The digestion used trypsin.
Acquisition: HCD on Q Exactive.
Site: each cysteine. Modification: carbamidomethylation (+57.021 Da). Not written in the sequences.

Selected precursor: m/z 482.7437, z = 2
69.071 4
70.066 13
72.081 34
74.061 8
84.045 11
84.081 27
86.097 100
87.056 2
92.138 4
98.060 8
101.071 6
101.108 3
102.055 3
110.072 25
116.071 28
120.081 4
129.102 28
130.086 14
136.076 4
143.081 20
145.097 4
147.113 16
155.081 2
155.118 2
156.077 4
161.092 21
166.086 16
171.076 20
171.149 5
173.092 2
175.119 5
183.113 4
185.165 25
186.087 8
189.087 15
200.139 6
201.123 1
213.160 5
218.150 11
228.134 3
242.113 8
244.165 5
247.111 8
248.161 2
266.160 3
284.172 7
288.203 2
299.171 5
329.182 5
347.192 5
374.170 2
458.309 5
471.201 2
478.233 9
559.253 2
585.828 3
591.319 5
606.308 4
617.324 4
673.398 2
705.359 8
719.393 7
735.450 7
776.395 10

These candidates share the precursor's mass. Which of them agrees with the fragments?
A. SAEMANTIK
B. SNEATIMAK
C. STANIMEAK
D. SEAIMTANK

Choose C, STANIMEAK. Tally of matched b and y ions: 1 for A, 2 for B, 9 for C and 1 for D.

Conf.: very high
Fragment matches: 74.061 imm T; 84.045 imm E-H2O; 84.081 imm K-NH3; 86.097 imm L/I; 87.056 imm N; 101.108 imm K; 102.055 imm E; 129.102 y1-H2O; 130.086 y1-NH3; 147.113 y1; 161.092 a2; 171.076 b2-H2O; 189.087 b2; 200.139 y2-H2O; 201.123 y2-NH3; 218.150 y2; 242.113 b3-H2O; 299.171 internal ANI; 329.182 y3-H2O; 347.192 y3; 374.170 b4; 478.233 y4; 591.319 y5; 705.359 y6; 776.395 y7